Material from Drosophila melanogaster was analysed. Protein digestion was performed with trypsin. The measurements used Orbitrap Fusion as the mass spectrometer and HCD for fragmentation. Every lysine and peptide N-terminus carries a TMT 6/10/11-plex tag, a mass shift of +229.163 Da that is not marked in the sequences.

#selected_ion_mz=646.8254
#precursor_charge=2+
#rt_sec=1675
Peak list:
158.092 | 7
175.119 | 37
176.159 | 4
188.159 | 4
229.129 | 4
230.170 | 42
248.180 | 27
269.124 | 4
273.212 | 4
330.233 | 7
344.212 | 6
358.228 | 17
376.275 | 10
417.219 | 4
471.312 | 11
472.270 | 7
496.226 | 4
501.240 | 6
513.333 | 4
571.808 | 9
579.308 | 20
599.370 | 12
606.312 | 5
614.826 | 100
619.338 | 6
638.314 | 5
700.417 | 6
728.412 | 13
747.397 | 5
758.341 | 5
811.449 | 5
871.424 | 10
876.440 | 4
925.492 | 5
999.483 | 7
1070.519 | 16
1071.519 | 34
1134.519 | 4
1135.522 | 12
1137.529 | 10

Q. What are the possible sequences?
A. QLQEM[Oxidation]NER
Chance of being right: 98%

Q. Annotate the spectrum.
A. y1-NH3 (158.092) | y1 (175.119) | intact tag (230.170) | a1 (330.233) | b1 (358.228) | b2 (471.312) | y4-CH4SO (501.240) | b3 (599.370) | prec-CH4SO(2+) (614.826) | prec-NH3(2+) (638.314) | a4 (700.417) | b4 (728.412) | y6-CH4SO (758.341) | b5-CH4SO (811.449) | y7-CH4SO (871.424) | b6-CH4SO (925.492)